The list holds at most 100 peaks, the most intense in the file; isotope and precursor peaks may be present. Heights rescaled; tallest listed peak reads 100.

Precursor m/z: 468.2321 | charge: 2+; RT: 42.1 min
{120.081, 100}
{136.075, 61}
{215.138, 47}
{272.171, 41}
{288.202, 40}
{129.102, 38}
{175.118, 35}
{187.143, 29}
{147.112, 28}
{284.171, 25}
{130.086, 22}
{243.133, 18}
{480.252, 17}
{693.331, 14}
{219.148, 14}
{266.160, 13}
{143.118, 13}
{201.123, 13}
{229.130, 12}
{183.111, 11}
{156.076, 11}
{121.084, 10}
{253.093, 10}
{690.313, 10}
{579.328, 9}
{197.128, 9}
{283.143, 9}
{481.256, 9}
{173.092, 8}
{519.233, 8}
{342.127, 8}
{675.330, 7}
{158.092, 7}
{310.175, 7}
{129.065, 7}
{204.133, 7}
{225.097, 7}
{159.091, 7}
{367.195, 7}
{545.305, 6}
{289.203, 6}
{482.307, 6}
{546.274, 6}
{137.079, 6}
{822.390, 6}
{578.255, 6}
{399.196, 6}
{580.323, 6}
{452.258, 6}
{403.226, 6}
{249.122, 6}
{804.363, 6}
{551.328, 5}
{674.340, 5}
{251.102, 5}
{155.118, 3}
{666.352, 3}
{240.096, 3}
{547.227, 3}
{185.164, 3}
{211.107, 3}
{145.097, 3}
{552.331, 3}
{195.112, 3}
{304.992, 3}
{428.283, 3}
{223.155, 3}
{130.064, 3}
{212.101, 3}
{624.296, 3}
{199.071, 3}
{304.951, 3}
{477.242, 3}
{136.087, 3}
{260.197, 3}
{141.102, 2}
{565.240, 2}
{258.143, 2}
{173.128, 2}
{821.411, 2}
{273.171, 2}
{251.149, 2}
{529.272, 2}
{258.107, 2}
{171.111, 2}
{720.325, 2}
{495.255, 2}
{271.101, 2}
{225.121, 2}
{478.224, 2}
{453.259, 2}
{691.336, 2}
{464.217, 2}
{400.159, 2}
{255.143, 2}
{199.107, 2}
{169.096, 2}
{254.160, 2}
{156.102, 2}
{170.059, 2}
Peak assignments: 120.081 imm(F), 121.084 imm(F) 13C, 129.102 y1-H2O, 130.086 y1-NH3, 147.112 y1, 215.138 a2, 225.121 b2-H2O, 243.133 b2, 266.160 y2-H2O, 284.171 y2, 399.196 y3, 400.159 FDH internal, 546.274 y4, 547.227 FFDH internal, 675.330 y5-H2O, 693.331 y5, 804.363 y6-H2O, 822.390 y6
Best candidate: LEFFDHK (prob. 0.99)
Calculated mass: 934.4549 Da | Mass error: -5.6 ppm | Share of listed intensity explained: 37% | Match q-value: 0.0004 | Protein's organism: Mus musculus | Neutral mass: 934.450 Da | Order taken from the database: none

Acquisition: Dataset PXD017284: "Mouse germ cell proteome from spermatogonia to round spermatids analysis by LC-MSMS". The sample was taken from Mus musculus. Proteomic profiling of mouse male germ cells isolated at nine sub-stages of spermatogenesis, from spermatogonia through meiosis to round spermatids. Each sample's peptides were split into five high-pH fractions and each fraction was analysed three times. Recorded for this sample: material: male germ cells; fraction: fraction 1. Proteins were cut into peptides with trypsin. How were the spectra acquired? On Q Exactive HF, using HCD.